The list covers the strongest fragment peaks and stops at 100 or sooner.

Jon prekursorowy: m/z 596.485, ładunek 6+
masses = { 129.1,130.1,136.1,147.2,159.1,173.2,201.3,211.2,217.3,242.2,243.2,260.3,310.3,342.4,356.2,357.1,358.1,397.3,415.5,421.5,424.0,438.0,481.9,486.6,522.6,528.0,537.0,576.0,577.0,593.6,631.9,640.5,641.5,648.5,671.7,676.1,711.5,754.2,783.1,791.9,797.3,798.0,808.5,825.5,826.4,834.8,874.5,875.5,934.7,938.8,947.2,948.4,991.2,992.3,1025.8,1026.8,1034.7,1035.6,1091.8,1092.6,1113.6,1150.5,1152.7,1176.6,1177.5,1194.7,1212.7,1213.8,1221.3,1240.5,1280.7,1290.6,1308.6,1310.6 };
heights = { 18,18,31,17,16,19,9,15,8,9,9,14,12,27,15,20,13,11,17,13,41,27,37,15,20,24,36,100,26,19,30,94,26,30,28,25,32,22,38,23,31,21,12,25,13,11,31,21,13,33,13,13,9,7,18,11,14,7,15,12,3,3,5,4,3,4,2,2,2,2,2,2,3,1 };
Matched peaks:
y1-H2O: 129.1
y1-NH3: 130.1
immonium Y: 136.1
y1: 147.2
immonium W: 159.1
b2: 242.2
y2-NH3: 243.2
y2: 260.3
a3: 342.4
b6++: 356.2
y3: 397.3
b7++: 438.0
y7++: 481.9
b8++: 486.6
b9++: 537.0
y9++: 576.0
y15+++: 631.9
y10++: 640.5
b6: 711.5
y12++ or y18+++: 754.2
y19+++: 797.3
y6-NH3: 808.5
y6: 825.5
y6 M+1: 826.4
b7: 874.5
b7 M+1: 875.5
b15++: 934.7
y15++: 947.2
b16++: 991.2
b17++: 1034.7
b18++: 1091.8
y9: 1150.5
Peptide: KLKEIVYPTIEETHWLSNLESTHWLEHIK (confidence 99%)
Mods: none
Chemical formula: C166H253N41O47
Theoretical neutral mass: 3572.8668 Da
Share of listed intensity explained: 57%
Cleavages seen: 18 of 28
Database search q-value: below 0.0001
Protein: Phosphatidylinositol-3,5-bisphosphate 3-phosphatase MTMR2 (Mtmr2, Q9Z2D1)

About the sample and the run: organism=Mus musculus. Sample conditions: strain: Swiss; material: brain synaptic membrane fraction; time: postnatal day 15. Proteins were proteolysed with trypsin. The mass spectrometer used was Orbitrap Fusion, with HCD as the fragmentation method. Expect fragment mass errors of up to 0.5 m/z.